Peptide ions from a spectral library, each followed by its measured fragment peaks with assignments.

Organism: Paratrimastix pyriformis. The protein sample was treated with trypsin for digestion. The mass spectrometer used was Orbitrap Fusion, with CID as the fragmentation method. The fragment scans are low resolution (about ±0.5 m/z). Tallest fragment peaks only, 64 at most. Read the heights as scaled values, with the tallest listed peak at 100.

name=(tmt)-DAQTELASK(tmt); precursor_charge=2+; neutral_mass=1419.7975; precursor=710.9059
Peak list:
701.93  100 prec-H2O++
1263.64  64
877.60  53 y6
647.38  52 y4
774.29  51 b5
534.22  48 y3
463.24  45 y2
1262.70  41
544.20  41 b3
887.40  40 b6
1076.64  40 y8
345.20  37 b1
958.51  37 b7
1266.79  32
776.34  28 y5
376.30  24 y1
688.82  22
1191.59  19
1005.53  19 y7
645.27  18 b4
416.17  18 b2
694.95  17
230.21  15
1045.53  14 b8
1265.68  12
1264.47  12
988.52  11 y7-NH3
859.45  10 y6-H2O or a6
516.20  10 a3
987.35  10
1245.60  10
627.45  9
1063.53  9
388.29  8 a2
746.23  8
692.86  7
601.30  7
679.78  6
756.24  6 b5-H2O
632.39  6
1027.54  6 b8-H2O
470.42  6
273.26  5
758.23  5
545.02  4 b3 13C
617.27  4 a4
1248.67  4
633.52  4
651.37  4
686.84  4
730.41  4
535.19  4 y3 13C
631.65  3
1244.55  3
1173.59  3
665.42  3
690.28  3
687.97  3
843.76  3
614.85  3
695.77  3
1077.81  3 y8 13C
775.34  3 b5 13C
678.42  3
Match confidence: 0.99

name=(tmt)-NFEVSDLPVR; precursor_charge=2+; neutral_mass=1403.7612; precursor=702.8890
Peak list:
921.53  100 b6
484.33  91 y4
1034.62  11 b7
694.08  11 prec-H2O++
620.27  10 b3
785.52  7 y7
1249.71  6
485.35  6 y4 13C
719.29  4 b4
1061.53  4 y9
354.29  4 y3-NH3
344.25  4 b1
1250.83  3
1230.72  3 b9
491.27  3 b2
467.26  3 y4-NH3
371.26  3 y3
914.57  3 y8
903.40  3 b6-H2O
686.45  2 y6
806.46  2 b5
904.42  2
1175.66  2
466.32  2 y4-H2O
463.30  2 a2
230.20  2
681.92  1
483.67  1
824.44  1
1248.73  1
1247.81  1
849.39  1
1246.73  1
592.57  1
687.93  1
920.16  1
Match confidence: 0.99